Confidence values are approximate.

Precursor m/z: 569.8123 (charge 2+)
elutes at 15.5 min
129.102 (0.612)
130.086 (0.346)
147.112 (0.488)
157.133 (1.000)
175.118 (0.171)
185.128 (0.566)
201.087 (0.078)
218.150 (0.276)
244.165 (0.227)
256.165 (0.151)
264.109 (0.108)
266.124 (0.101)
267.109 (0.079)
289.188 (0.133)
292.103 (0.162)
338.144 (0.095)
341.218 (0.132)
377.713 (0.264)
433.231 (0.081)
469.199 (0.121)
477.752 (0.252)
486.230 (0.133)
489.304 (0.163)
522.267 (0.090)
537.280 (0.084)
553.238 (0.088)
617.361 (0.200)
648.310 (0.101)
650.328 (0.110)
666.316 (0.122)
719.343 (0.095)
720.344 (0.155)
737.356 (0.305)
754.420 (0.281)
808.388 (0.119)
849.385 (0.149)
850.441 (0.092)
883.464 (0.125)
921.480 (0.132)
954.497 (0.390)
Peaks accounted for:
- 129.102: y1-H2O
- 130.086: y1-NH3
- 147.112: y1
- 157.133: a2
- 185.128: b2
- 201.087: int. AE
- 218.150: y2
- 256.165: b3
- 266.124: int. HQ
- 267.109: int. EH
- 289.188: y3
- 338.144: int. AEH
- 377.713: y7^2
- 433.231: y8-H2O^2
- 477.752: y9^2
- 489.304: y5
- 522.267: b5
- 617.361: y6
- 650.328: b6
- 719.343: b7-H2O
- 737.356: b7
- 754.420: y7
- 850.441: b8
- 883.464: y8
- 921.480: b9
- 954.497: y9
Rank 1: AIAEHQSLAAK (almost certain, 99%)
Modifications: none | Calculated monoisotopic mass: 1137.6142 Da | Precursor error: -3.7 ppm | Intensity explained: 78% | Backbone bonds with an ion: 9 of 10 | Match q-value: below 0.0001 | From protein: CWF19-like protein 2 (Cwf19l2, Q8BG79) | Neutral mass: 1137.610 Da | Residues the ladder does not order: A1-I2

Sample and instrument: Origin (species): Mus musculus. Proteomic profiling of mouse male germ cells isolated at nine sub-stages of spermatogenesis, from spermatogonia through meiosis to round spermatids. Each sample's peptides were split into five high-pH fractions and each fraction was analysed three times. Recorded for this sample: material: male germ cells; time: round spermatids; fraction: fraction 1. Cleaved with trypsin. The instrument in this experiment was Q Exactive HF; ions were fragmented by HCD.